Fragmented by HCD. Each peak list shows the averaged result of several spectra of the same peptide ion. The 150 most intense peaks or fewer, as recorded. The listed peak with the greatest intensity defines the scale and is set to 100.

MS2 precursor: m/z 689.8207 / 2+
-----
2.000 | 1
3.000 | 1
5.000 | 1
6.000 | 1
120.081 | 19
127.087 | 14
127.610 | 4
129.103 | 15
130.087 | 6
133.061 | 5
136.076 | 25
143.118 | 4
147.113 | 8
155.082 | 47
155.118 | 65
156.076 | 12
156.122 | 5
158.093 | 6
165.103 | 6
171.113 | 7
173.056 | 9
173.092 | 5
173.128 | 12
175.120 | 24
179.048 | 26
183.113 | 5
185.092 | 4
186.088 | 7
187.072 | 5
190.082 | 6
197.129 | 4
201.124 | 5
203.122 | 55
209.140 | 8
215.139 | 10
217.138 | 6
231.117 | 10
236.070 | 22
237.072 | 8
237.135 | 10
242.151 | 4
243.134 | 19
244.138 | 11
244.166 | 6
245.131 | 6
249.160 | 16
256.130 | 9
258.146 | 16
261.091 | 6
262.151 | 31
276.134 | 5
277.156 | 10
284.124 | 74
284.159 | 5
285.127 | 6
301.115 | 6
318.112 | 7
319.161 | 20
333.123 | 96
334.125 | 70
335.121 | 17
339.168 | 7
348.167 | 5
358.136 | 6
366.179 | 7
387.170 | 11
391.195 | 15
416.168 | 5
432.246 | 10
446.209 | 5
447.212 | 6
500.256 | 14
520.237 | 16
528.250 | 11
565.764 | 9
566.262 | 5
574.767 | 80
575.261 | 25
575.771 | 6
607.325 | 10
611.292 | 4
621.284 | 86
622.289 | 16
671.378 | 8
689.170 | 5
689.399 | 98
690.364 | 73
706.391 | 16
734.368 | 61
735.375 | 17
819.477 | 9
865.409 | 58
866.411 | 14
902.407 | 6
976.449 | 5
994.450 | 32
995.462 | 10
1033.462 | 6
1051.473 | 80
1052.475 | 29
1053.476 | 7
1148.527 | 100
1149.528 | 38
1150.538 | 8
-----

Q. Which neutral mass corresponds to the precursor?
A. 1377.627 Da; that is (m/z − 1.00728) times 2.

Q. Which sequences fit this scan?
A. VMPGEMITEESR, probability 99%

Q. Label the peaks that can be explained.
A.
| m/z | ion |
|---|---|
| 1148.527 | y10+ |
| 621.284 | y5+ |
| 1051.473 | y9+ |
| 574.767 | y10++ |
| 284.124 | PGE internal |
| 734.368 | y6+ |
| 865.409 | y7+ |
| 203.122 | a2+ |
| 155.082 | PG internal |
| 1149.528 | y10+ iso1 |
| 994.450 | y8+ |
| 262.151 | y2+ |
| 1052.475 | y9+ iso1 |
| 575.261 | y10++ iso1 |
| 175.120 | y1+ |
| 735.375 | y6+ iso1 |
| 520.237 | y4+ |
| 622.289 | y5+ iso1 |
| 391.195 | y3+ |
| 866.411 | y7+ iso1 |
| 127.087 | PG-CO internal |
| 244.138 | y2-H2O+ |
| 528.250 | PGEMI internal |
| 215.139 | IT internal |
| 231.117 | b2+ |
| 995.462 | y8+ iso1 |
| 565.764 | y10-H2O++ |
| 1150.538 | y10+ iso2 |
| 1053.476 | y9+ iso2 |
| 318.112 | GEM internal |
| 158.093 | y1-NH3+ |
| 285.127 | PGE internal iso1 |
| 1033.462 | y9-H2O+ |
| 217.138 | MI-CO internal |
| 261.091 | EM internal |
| 575.771 | y10++ iso2 |
| 245.131 | MI internal |
| 187.072 | GE internal |
| 566.262 | y10-H2O++ iso1 |
| 976.449 | y8-H2O+ |
| 197.129 | IT-H2O internal |

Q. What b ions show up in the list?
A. b2.

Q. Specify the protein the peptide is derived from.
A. Inducible lysine decarboxylase (cadA, P0A9H3), residues 659 to 670.